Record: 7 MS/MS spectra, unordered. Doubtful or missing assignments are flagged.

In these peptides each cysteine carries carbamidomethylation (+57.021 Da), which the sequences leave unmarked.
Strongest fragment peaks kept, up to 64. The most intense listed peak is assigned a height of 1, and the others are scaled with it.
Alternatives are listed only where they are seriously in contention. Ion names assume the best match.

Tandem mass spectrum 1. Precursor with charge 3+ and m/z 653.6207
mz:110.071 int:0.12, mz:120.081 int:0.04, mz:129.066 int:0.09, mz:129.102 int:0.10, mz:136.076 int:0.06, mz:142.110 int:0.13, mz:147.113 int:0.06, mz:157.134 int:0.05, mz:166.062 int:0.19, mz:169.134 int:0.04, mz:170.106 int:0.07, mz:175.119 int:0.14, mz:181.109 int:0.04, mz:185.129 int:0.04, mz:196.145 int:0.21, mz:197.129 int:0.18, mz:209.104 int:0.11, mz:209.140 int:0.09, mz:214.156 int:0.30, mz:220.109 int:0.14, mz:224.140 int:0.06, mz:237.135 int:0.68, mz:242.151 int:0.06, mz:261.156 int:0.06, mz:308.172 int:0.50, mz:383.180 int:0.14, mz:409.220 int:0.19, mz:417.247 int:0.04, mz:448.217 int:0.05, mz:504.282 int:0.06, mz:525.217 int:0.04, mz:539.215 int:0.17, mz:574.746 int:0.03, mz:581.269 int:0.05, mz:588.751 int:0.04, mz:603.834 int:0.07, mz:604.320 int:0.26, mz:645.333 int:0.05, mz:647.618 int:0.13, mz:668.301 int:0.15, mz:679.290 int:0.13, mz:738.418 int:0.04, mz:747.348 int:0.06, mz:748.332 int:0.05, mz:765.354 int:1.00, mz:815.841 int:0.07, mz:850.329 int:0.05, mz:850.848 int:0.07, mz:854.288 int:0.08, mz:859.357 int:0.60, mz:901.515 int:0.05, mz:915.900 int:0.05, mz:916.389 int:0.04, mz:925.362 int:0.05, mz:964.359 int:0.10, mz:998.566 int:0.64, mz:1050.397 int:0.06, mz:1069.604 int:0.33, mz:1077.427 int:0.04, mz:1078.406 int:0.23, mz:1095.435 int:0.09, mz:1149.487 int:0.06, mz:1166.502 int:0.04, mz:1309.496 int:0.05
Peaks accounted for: immonium F 120.081 | int. VP-CO 169.134 | y1 175.119 | int. VP 197.129 | a2 214.156 | b2-H2O 224.140 | b2 242.151 | y7^2+ 383.180 | y3 409.220 | y5 581.269 | precursor-H2O^3+ 647.618 | y6 668.301 | y7-H2O 747.348 | y7-NH3 748.332 | y7 765.354 | y16^2+ 815.841 | y17-NH3^2+ 850.848 | y17^2+ 859.357 | y18^2+ 915.900 | b10-NH3 964.359 | b11-H2O 1077.427 | b11-NH3 1078.406 | b11 1095.435
Candidates:
1) QISGTDGEGNNVPSGDFSR with a sodium ion in place of a proton (+21.982 Da); the site is not settled, probability 0.90

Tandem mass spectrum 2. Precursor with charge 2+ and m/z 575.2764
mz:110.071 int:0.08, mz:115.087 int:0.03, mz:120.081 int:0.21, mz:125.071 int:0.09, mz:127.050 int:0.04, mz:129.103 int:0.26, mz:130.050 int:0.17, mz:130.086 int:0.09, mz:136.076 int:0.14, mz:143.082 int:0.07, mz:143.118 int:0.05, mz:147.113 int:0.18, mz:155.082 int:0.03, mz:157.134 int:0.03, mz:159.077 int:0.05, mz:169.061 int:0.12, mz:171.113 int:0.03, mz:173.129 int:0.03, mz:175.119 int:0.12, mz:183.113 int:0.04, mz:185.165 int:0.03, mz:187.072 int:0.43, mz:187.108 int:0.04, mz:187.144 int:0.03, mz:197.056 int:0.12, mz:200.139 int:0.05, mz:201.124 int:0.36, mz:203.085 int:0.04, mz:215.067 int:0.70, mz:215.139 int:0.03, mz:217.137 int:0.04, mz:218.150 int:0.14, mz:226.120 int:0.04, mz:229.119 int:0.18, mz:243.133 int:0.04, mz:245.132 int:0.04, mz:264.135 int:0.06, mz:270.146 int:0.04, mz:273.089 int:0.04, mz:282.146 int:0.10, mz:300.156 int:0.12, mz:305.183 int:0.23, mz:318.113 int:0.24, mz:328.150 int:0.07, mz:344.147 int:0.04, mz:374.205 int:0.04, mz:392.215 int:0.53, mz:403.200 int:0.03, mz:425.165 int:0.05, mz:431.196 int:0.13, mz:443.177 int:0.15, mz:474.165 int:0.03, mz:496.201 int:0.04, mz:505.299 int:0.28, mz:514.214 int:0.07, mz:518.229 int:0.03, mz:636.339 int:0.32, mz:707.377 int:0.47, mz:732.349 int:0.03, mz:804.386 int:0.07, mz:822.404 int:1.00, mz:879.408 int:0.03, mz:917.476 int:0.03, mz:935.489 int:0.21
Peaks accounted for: y1-H2O 129.103 | y1-NH3 130.086 | y1 147.113 | int. SA 159.077 | a2 187.072 | b2-H2O 197.056 | y2-H2O 200.139 | y2-NH3 201.124 | int. AM 203.085 | b2 215.067 | int. MI-CO 217.137 | y2 218.150 | int. DI 229.119 | int. MI 245.132 | a3 300.156 | y3 305.183 | int. DAM 318.113 | b3 328.150 | int. DID 344.147 | y4-H2O 374.205 | y4 392.215 | int. AMIS 403.200 | b4-H2O 425.165 | int. IDAM 431.196 | b4 443.177 | b5-H2O 496.201 | y5 505.299 | b5 514.214 | y6 636.339 | y7 707.377 | y8-H2O 804.386 | y8 822.404 | y9-H2O 917.476 | y9 935.489
Candidates:
1) (ac)-GDIDAMISSAK, probability 0.85
Calculated mass: 1148.5383 Da
Bonds covered: 9 of 10
Order taken from the database: G1-D2

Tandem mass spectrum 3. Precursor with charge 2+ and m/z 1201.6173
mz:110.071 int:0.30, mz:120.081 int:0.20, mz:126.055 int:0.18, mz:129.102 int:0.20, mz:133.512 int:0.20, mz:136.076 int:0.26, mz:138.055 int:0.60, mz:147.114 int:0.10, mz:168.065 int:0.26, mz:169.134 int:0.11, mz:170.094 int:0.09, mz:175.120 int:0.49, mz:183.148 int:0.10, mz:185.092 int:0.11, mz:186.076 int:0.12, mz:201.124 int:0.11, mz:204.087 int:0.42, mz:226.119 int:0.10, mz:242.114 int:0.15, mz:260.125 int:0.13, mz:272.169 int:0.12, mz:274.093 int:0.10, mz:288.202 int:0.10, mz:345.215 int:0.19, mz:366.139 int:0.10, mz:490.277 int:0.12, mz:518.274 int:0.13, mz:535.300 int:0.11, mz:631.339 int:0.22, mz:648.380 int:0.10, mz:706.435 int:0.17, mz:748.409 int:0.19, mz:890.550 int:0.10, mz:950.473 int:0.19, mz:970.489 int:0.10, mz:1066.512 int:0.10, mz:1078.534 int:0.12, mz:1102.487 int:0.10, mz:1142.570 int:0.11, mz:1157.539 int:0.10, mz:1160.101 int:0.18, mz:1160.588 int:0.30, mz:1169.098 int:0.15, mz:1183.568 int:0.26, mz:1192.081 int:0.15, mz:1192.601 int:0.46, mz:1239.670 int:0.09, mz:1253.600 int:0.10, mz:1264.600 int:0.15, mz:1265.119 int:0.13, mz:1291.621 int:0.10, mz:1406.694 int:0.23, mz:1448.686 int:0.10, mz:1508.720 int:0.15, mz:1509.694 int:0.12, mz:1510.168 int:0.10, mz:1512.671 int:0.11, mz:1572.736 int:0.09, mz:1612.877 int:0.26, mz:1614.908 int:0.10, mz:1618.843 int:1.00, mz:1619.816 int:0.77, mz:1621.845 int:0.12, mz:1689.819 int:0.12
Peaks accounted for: immonium H 110.071 | immonium F 120.081 | y1 175.120 | b5-NH3 518.274 | b5 535.300 | b6 648.380 | y6 748.409 | y8 950.473 | precursor-CH4SO^2+ 1169.098 | precursor-H2O^2+ 1192.081 | precursor-NH3^2+ 1192.601 | y13-CH4SO 1448.686 | y13 1512.671 | y15-CH4SO 1689.819
Candidates:
1) QGVLHLLQSVNM(ox)DSDQFQLGR isolated at M+1, probability 0.55

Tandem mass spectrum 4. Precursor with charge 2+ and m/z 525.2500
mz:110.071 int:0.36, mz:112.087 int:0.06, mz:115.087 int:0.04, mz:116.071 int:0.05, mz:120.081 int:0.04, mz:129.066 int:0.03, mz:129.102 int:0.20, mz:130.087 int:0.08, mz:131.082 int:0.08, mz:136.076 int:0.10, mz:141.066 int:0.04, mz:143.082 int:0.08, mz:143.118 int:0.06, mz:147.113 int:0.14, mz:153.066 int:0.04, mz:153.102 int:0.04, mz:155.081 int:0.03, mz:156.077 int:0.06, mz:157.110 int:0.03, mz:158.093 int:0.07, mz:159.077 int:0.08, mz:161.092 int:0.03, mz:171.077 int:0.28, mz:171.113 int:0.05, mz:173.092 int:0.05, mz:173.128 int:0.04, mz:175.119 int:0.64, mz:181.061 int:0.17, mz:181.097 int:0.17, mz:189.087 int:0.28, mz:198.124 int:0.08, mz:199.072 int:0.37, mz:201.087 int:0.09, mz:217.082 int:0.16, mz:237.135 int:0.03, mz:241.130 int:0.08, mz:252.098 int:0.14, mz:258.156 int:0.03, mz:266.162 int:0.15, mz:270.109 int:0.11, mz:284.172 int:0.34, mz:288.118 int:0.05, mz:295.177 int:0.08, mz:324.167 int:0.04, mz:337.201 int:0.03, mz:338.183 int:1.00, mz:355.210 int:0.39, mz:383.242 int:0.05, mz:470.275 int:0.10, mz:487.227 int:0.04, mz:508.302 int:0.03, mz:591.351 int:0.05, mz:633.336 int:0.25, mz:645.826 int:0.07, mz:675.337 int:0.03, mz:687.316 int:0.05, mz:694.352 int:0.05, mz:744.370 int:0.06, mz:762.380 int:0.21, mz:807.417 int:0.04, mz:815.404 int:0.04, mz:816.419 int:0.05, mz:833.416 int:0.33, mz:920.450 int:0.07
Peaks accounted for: immonium H 110.071 | y1-H2O 129.102 | y1-NH3 130.087 | immonium Y 136.076 | y1 147.113 | a2 189.087 | b2-H2O 199.072 | b2 217.082 | y2-H2O 266.162 | b3-H2O 270.109 | y2 284.172 | b3 288.118 | int. SVH 324.167 | y3 383.242 | y4 470.275 | int. YSVH 487.227 | y5 633.336 | y6-H2O 744.370 | y6 762.380 | y7-H2O 815.404 | y7 833.416 | y8 920.450
Candidates:
1) (ac)-SSAEYSVHK, probability 0.85
Calculated mass: 1048.4825 Da
Bonds covered: 8 of 8
Order taken from the database: none

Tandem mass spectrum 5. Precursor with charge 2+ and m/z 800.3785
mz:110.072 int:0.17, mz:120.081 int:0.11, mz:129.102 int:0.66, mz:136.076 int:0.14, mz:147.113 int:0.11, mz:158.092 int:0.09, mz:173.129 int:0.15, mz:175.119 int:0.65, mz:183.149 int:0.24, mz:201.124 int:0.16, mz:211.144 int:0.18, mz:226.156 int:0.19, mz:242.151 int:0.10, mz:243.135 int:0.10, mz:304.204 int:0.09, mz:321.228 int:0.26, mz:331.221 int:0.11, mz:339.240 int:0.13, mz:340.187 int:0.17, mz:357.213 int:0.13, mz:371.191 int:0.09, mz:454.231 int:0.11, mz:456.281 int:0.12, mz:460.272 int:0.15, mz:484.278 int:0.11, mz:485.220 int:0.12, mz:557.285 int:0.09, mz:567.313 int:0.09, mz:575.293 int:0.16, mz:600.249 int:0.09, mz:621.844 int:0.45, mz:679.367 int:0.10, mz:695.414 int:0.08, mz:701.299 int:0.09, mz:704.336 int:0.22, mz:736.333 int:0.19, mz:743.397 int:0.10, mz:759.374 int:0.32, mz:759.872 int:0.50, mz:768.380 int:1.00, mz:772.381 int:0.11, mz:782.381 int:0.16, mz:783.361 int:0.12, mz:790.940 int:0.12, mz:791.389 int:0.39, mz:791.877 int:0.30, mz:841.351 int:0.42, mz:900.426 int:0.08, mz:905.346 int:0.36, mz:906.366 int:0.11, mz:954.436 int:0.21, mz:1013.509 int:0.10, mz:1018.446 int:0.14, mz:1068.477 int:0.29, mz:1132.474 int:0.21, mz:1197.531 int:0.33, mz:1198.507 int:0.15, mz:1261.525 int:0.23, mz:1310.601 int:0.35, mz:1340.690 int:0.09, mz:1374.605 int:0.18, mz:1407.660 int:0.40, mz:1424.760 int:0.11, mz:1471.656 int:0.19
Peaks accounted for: immonium F 120.081 | y1-NH3 158.092 | y1 175.119 | b2 226.156 | b3-H2O 321.228 | b3 339.240 | int. PLE 340.187 | int. PLEN 454.231 | y3 485.220 | int. PLENL 567.313 | y4 600.249 | b6 695.414 | y5 701.299 | y12-CH4SO^2+ 704.336 | y12^2+ 736.333 | precursor-CH4SO^2+ 768.380 | precursor-H2O^2+ 791.389 | precursor-NH3^2+ 791.877 | y7-CH4SO 841.351 | y7 905.346 | y8-CH4SO 954.436 | y8 1018.446 | y9-CH4SO 1068.477 | y9 1132.474 | y10-CH4SO 1197.531 | y10 1261.525 | y11-CH4SO 1310.601 | y11 1374.605 | y12-CH4SO 1407.660 | y12 1471.656
Candidates:
1) KPLENLGM(ox)TDM(diox)FR, probability 0.85
Calculated mass: 1598.7433 Da
Bonds covered: 10 of 12
Order taken from the database: G7-M8, M11-F12

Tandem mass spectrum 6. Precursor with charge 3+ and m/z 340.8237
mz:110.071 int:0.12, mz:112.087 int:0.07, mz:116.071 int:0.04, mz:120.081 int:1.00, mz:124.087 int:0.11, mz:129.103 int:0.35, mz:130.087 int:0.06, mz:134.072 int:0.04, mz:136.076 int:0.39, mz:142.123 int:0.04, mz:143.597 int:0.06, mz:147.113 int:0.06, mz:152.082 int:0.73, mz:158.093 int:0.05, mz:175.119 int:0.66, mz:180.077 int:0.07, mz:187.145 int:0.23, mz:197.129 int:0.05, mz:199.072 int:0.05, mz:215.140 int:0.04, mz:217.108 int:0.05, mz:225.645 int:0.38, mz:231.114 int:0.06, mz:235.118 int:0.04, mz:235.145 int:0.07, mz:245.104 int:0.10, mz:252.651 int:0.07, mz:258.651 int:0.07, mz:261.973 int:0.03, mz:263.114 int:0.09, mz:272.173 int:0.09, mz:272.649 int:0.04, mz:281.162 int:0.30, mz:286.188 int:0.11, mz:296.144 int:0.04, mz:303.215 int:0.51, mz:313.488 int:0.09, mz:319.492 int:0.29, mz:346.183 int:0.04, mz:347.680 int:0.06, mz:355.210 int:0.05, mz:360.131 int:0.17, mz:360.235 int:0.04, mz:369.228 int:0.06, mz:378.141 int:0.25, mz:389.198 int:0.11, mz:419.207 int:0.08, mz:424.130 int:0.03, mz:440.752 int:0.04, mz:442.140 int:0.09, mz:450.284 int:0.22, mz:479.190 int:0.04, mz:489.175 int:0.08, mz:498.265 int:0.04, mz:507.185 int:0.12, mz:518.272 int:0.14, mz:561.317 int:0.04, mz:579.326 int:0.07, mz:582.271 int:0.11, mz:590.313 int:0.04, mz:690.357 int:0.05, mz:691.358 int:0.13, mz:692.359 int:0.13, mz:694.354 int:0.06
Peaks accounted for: immonium H 110.071 | immonium R-NH3 112.087 | immonium F 120.081 | y2-NH3^2+ 143.597 | a1 152.082 | y1-NH3 158.093 | y1 175.119 | b1 180.077 | y3^2+ 225.645 | b2-CH4SO 263.114 | y4-H2O^2+ 281.162 | y2-NH3 286.188 | y2 303.215 | precursor-CH4SO^3+ 319.492 | y5^2+ 347.680 | b3-CH4SO 378.141 | b3-H2O 424.130 | b3 442.140 | y3 450.284 | b4-CH4SO 507.185 | y4-H2O 561.317 | y4 579.326 | y5 694.354
Candidates:
1) (ac)-HM(ox)DEFKR, probability 0.85
Calculated mass: 1019.4495 Da
Bonds covered: 6 of 6
Order taken from the database: none

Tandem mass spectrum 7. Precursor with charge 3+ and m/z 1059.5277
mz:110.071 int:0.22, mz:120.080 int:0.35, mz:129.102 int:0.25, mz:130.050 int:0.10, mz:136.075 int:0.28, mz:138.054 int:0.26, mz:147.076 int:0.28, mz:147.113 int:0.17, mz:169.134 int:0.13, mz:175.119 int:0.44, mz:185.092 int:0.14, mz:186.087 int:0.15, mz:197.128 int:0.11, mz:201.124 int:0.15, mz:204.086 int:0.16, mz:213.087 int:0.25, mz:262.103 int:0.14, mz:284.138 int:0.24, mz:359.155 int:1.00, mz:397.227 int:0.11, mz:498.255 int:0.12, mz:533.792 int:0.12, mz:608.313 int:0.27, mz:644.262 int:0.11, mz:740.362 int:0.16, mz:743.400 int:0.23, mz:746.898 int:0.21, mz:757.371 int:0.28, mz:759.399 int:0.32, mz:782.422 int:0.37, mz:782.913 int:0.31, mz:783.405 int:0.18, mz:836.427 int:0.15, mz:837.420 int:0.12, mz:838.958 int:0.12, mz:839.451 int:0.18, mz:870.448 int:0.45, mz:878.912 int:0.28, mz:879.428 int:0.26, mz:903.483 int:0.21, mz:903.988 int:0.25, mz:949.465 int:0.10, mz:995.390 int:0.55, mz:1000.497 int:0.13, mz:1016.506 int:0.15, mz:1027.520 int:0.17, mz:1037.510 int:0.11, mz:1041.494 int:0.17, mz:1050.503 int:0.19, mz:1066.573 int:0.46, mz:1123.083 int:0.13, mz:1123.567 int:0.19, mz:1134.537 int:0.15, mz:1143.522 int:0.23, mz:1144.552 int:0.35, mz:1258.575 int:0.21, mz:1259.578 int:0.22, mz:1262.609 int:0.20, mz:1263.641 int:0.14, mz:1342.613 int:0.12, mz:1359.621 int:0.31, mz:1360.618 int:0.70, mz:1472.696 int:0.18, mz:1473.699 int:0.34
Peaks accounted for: no assignments
Candidates: not identified

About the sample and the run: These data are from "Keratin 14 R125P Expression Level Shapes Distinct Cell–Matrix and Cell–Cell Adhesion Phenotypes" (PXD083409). Derived from Homo sapiens. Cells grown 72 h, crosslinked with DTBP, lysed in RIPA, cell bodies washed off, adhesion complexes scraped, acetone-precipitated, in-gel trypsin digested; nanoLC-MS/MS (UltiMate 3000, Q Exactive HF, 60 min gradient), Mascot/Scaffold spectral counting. The sample was digested using trypsin. The mass spectrometer was Q Exactive HF.